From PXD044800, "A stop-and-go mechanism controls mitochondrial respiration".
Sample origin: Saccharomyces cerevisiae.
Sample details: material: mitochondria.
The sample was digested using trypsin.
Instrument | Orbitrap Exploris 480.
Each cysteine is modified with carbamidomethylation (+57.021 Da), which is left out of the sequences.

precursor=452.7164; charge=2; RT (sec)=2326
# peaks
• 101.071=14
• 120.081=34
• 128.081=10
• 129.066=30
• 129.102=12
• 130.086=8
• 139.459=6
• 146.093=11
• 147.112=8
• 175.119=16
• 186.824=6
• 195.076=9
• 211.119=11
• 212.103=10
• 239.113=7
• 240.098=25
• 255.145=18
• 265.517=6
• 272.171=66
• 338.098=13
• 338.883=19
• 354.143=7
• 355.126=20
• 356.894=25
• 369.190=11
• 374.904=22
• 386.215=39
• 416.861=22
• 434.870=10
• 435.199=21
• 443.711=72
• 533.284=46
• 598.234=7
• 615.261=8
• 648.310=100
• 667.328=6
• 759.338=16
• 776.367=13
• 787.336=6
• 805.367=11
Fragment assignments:
- 175.119: y1 +R
- 272.171: y2 +P
- 386.215: y3 +N
- 533.284: y4 +F
- 648.310: y5 +D
- 776.367: y6 +Q
- 255.145: y2-NH3
- 369.190: y3-NH3
- 759.338: y6-NH3
- 239.113: b2-H2O
- 240.098: b2-NH3
- 354.143: b3-H2O
- 355.126: b3-NH3
- 101.071: a1
- 443.711: p-H2O++
- 212.103: int NP
- 120.081: immonium F
Top candidate: QQDFNPR
Assignment confidence: 0.99
Mods: none
Error: -1.8 ppm
Intensity explained: 64%
Organism: Saccharomyces cerevisiae
Observed mass: 903.418 Da